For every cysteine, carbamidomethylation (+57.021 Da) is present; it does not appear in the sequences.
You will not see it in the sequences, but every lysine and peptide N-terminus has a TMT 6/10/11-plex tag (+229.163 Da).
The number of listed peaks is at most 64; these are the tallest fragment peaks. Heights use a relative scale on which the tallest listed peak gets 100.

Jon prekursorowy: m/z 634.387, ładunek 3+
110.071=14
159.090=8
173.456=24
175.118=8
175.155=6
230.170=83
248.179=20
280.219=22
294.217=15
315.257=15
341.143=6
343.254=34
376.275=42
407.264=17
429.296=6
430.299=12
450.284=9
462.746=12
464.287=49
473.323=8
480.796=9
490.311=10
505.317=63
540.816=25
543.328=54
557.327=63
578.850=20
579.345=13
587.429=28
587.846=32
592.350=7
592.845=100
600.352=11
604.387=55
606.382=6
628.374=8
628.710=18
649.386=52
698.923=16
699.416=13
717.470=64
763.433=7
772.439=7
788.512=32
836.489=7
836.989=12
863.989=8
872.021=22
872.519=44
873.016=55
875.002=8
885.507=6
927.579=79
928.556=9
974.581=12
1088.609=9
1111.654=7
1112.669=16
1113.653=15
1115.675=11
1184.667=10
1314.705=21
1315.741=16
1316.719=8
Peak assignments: 376.275 [y1]; 505.317 [y2]; 604.387 [y3]; 717.470 [y4]; 788.512 [y5]; 974.581 [y6]; 1314.705 [y9]; 587.429 [b1]; 294.217 [b1^2]; 407.264 [b3^2]; 927.579 [b4]; 464.287 [b4^2]; 1113.653 [b5]; 557.327 [b5^2]; 1184.667 [b6]; 592.845 [b6^2]; 649.386 [b7^2]; 698.923 [b8^2]; 763.433 [b9^2]; 628.374 [parent-18^3]; 628.710 [parent-17^3]; 341.143 [internal PEN]; 159.090 [imm. W]; 230.170 [intact tag]
Match: KPENWALVEK (prob. 99%)
Formula: C80[13C]12H148N17[15N]3O22 | Explained intensity: 58% | Bonds covered: 8 of 9 | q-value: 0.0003 | Measured neutral mass: 1900.139 Da

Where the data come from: The biological source of the sample is Arabidopsis thaliana. Recorded for this sample: material: seedling. The peptides come from proteins digested with trypsin. Instrument and fragmentation method: Q Exactive, HCD.